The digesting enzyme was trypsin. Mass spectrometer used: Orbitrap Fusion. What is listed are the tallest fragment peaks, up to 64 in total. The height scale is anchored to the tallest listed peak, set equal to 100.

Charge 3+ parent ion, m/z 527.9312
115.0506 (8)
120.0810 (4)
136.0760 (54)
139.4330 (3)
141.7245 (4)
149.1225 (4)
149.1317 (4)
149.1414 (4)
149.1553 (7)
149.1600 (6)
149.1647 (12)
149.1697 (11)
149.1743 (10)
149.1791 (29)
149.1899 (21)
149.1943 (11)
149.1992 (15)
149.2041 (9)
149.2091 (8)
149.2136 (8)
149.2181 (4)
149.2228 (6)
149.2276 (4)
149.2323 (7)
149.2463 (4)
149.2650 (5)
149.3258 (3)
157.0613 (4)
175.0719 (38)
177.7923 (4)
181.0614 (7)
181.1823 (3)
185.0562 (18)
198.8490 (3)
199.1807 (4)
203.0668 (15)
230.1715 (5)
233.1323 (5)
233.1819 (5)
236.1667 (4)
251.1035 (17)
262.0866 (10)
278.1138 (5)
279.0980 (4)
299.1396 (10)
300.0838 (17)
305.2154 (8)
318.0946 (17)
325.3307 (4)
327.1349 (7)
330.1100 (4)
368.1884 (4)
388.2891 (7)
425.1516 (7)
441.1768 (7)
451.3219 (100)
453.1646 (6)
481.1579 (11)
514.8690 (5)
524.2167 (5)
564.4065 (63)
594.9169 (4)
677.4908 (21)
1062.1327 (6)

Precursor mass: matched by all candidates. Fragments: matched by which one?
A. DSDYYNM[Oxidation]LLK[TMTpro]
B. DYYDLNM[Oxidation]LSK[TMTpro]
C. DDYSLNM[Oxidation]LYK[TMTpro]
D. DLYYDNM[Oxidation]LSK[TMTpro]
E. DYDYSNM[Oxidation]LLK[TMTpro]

A, that is, DSDYYNM[Oxidation]LLK[TMTpro].

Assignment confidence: confident
Labelled peaks: 136.0760 = Y immonium; 175.0719 = a2; 185.0562 = b2-H2O; 203.0668 = b2; 251.1035 = internal DY-CO; 262.0866 = internal NM[Oxidation]; 278.1138 = internal YN; 279.0980 = internal DY; 299.1396 = internal YY-CO; 300.0838 = b3-H2O; 305.2154 = whole tag; 318.0946 = b3; 327.1349 = internal YY; 425.1516 = internal YNM[Oxidation]; 441.1768 = internal YYN; 451.3219 = y1; 453.1646 = a4; 481.1579 = b4; 564.4065 = y2; 677.4908 = y3